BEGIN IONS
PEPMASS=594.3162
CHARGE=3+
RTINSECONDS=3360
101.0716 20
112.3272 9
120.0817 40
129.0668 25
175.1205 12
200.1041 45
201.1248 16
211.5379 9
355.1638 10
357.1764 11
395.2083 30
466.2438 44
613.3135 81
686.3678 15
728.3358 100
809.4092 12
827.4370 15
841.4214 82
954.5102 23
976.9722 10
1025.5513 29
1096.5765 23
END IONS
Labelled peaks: 101.0716 [a2+], 120.0817 [imm F], 129.0668 [b2+], 175.1205 [y1+], 200.1041 [b3+], 201.1248 [int. SI], 357.1764 [int. ALGD], 395.2083 [y3+], 466.2438 [y4+], 613.3135 [y5+], 728.3358 [y6+], 809.4092 [b10-H2O+], 827.4370 [b10+], 841.4214 [y7+], 954.5102 [y8+], 1025.5513 [y9+], 1096.5765 [y10+]
Candidate: GAALGDSIAAILDFAGYR (firm)
Error: +6.3 ppm
Explained intensity: 92%
Bonds covered: 11 of 17
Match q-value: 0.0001

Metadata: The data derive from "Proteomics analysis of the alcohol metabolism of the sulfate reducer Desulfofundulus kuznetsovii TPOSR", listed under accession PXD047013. Species sampled: Desulfofundulus sp. TPOSR. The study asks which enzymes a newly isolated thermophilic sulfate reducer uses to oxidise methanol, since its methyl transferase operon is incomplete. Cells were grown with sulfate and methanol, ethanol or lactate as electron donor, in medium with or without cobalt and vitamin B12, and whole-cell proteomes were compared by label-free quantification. Conditions of this sample: strain: TPOSR (DSM 110707); genome: GCF_011393055.1; material: cells; treatment: lactate (20 mM) as electron donor; time: mid-exponential phase. Proteins were subjected to digestion with trypsin. Recorded with HCD fragmentation (instrument: Orbitrap Exploris 480).